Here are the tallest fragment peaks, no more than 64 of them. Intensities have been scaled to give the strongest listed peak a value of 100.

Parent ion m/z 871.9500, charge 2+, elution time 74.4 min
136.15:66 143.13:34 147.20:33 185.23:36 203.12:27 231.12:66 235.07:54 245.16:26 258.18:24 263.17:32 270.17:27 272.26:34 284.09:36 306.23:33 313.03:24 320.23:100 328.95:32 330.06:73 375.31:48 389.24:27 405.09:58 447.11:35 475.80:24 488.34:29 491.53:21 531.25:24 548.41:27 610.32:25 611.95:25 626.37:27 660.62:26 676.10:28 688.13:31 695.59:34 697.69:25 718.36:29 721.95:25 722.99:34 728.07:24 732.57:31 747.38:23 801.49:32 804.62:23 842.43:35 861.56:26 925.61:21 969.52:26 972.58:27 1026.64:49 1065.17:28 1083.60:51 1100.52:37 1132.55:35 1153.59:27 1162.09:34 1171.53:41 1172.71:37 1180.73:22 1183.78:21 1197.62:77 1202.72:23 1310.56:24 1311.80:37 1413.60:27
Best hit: VYGILNGTC(cam)NYILSR
Match confidence: 0.99
Other candidates: none
Modifications: carbamidomethylation on C9
Formula: C77H123N21O23S
Error: +1.9 ppm
Explained intensity: 28%
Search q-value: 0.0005
Neutral mass: 1741.885 Da
Residues the ladder does not order: V1-Y2, C9-Y11, L13-R15
Fragment annotation: 320.23 = b3+, 1197.62 = y10+, 136.15 = immonium Y, 235.07 = a2+, 1083.60 = y9+, 1026.64 = y8+, 375.31 = y3+, 801.49 = b8-NH3+, 263.17 = b2+, 488.34 = y4+, 660.62 = b6+, 245.16 = b2-H2O+ or y2-NH3+, 925.61 = y7+

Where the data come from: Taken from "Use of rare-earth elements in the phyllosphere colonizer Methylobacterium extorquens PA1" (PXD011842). Sampled organism(s): Methylorubrum extorquens PA1. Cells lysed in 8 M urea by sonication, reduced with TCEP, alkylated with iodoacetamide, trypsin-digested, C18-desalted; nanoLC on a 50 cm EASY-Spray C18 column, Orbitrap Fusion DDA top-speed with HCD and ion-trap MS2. Conditions of this sample: strain: PA1; material: bacterial cells. Protease used: trypsin. MS instrument: Orbitrap Fusion | fragmentation: HCD. MS2 resolution: low (0.5 m/z tolerance).